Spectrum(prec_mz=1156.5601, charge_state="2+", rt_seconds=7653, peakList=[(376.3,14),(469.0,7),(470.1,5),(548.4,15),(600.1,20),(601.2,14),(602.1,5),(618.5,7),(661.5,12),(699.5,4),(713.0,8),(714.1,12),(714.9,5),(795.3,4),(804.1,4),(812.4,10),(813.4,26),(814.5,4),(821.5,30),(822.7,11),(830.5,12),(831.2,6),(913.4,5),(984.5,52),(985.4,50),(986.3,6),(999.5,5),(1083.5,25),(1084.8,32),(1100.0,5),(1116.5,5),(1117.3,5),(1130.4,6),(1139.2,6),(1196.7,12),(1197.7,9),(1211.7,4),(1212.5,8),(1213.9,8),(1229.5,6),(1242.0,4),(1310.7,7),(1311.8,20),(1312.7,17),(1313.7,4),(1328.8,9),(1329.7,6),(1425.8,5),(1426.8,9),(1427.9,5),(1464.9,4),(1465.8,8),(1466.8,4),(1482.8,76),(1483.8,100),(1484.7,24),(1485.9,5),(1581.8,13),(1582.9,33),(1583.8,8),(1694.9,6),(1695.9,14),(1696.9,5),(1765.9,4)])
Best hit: EADGNMLVGNDIVYC(+57.02)LGDK(+229.16) (confidence 99%)
Modifications: carbamidomethylation on C15 and a TMT 6/10/11-plex tag on K19; Theoretical neutral mass: 2311.1027 Da; Precursor error: +1.3 ppm; Explained intensity: 52%; Backbone bonds with an ion: 12 of 18; Source protein: Glyceraldehyde-3-phosphate dehydrogenase (GAPDH3, A0SNX1); Precursor neutral mass: 2311.106 Da
Fragment matches:
m/z 376.3: y1
m/z 548.4: y3
m/z 600.1: b6-H2O
m/z 618.5: b6
m/z 661.5: y4
m/z 812.4: b8-H2O
m/z 813.4: b8-NH3
m/z 814.5: b8-NH3 iso1
m/z 821.5: y5
m/z 822.7: y5 iso1
m/z 830.5: b8
m/z 984.5: y6
m/z 1083.5: y7
m/z 1116.5: b11
m/z 1196.7: y8
m/z 1197.7: y8 iso1
m/z 1211.7: b12-H2O
m/z 1212.5: b12-NH3
m/z 1229.5: b12
m/z 1310.7: b13-H2O
m/z 1311.8: y9
m/z 1312.7: y9 iso1
m/z 1328.8: b13
m/z 1329.7: b13 iso1
m/z 1425.8: y10
m/z 1464.9: y11-H2O
m/z 1465.8: y11-NH3
m/z 1466.8: y11-NH3 iso1
m/z 1482.8: y11
m/z 1581.8: y12
m/z 1694.9: y13

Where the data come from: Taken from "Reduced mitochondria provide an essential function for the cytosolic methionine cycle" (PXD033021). Species sampled: Paratrimastix pyriformis. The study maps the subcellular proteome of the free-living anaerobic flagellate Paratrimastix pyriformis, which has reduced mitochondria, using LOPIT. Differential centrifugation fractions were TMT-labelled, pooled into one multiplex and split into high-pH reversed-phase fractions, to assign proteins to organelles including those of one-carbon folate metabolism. The sample: material: cells; tmt channels: differential centrifugation subcellular fractions (LOPIT). The protein sample was treated with trypsin for digestion. Spectra were recorded on Orbitrap Fusion using CID fragmentation. MS2 resolution: low (0.5 m/z tolerance).